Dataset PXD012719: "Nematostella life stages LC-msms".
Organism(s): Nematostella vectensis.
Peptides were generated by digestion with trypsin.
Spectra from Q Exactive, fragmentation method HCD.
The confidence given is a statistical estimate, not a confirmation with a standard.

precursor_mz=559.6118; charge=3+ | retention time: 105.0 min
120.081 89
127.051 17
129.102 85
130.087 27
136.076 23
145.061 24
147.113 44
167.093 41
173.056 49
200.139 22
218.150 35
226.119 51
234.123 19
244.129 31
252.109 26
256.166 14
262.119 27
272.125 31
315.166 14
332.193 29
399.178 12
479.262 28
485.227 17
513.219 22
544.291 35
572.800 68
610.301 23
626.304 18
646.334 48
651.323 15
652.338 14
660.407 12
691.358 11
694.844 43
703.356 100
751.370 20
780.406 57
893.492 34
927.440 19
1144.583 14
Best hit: DGVNFGH(+57.02)LGLMFNAK
Probability correct: 90%
Competing matches: none in contention
Error: -0.3 ppm
Matched intensity: 78%
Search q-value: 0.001
Taxon: Nematostella vectensis
Observed mass: 1675.814 Da
Fragment matches: 703.36 y12++, 120.08 Imm-F, 129.10 y1-H2O, 572.80 y10++, 780.41 y7, 173.06 b2, 646.33 y11++, 147.11 y1, 694.84 y12-NH3++, 218.15 y2, 544.29 y9++, 893.49 y8, 272.13 b3, 244.13 a3, 332.19 y3, 479.26 y4, 262.12 int. NF, 130.09 y1-NH3, 252.11 int. GH(+57.02), 145.06 a2, 610.30 y5, 200.14 y2-H2O, 513.22 int. NFGH(+57.02), 234.12 int. NF-CO, 315.17 y3-NH3, 399.18 int. FGH(+57.02)